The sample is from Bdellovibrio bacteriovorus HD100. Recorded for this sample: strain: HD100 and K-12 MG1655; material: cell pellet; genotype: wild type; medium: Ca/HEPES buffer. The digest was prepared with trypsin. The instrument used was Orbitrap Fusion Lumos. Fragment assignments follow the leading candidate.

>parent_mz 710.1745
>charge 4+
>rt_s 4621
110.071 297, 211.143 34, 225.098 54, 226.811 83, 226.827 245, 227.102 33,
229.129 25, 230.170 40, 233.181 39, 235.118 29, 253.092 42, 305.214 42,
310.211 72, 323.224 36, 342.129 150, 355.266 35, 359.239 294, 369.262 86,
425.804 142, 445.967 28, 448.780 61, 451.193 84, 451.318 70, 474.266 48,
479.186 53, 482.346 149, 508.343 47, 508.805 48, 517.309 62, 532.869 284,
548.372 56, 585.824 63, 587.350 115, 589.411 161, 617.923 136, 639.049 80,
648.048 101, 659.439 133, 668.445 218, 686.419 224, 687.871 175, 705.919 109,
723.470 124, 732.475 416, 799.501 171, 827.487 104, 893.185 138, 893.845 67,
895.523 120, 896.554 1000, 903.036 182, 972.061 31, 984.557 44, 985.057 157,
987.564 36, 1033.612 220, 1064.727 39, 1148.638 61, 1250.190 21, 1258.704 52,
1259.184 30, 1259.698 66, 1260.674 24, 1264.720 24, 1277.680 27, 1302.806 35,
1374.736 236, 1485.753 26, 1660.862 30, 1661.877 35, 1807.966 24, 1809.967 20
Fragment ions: 359.239 -> y3, 474.266 -> y4, 587.350 -> y5, 686.419 -> y6, 799.501 -> y7, 896.554 -> y8, 448.780 -> y8++, 1033.612 -> y9, 517.309 -> y9++, 1148.638 -> y10, 1277.680 -> y11, 1374.736 -> y12, 687.871 -> y12++, 1660.862 -> y15, 369.262 -> b1++, 425.804 -> b2++, 482.346 -> b3++, 1064.727 -> b4, 532.869 -> b4++, 589.411 -> b5++, 617.923 -> b6++, 668.445 -> b7++, 732.475 -> b8++, 903.036 -> b11++, 648.048 -> b12+++, 229.129 -> y2-NH3, 659.439 -> b7-H2O++, 723.470 -> b8-H2O++, 705.919 -> prec-NH3++++, 211.143 -> int. PI, 225.098 -> int. DH-CO, 227.102 -> int. PE, 235.118 -> int. HP, 253.092 -> int. DH, 310.211 -> int. PIV, 342.129 -> int. PED, 479.186 -> int. PEDH, 110.071 -> imm(H), 305.214 -> whole tag, 1661.877 -> y15 isotope
Best match: (tmtpro)-K(tmtpro)IITIGTQPEDHPIVLDIAR
Match confidence: secure, 99%
Modified residues: a TMTpro tag on the N-terminus and a TMTpro tag on K1
Calculated mass: 2836.6672 Da
Precursor error: +0.6 ppm
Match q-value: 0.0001
Organism: Bdellovibrio bacteriovorus